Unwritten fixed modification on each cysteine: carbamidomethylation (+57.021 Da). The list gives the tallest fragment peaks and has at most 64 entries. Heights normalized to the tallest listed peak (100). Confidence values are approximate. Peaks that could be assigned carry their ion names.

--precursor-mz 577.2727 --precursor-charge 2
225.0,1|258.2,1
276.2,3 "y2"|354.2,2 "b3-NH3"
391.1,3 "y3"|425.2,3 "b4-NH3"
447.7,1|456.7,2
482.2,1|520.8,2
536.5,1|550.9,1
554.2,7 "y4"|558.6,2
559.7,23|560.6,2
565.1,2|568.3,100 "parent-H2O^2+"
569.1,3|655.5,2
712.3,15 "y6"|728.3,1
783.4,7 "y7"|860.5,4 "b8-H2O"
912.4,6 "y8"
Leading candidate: QIEAGTYDEK, 99%
PTMs: none | Theoretical neutral mass: 1152.5299 Da | Precursor mass error: +0.8 ppm | Backbone bonds with an ion: 6 of 9 | Observed mass: 1152.531 Da | Residues whose order the peaks leave open: Q1-I2, G5-T6, E9-K10

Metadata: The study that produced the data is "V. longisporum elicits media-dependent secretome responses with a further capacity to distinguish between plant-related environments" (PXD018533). Sample from Verticillium longisporum. The sample: strain: Vl43; material: culture supernatant (exoproteome); medium: simulated xylem medium; time: 4 days in test medium after 4 days pre-culture. The proteins underwent trypsin digestion. Which instrument and fragmentation? LTQ Orbitrap Velos and CID. Fragment masses are of low resolution, good to about 0.5 m/z.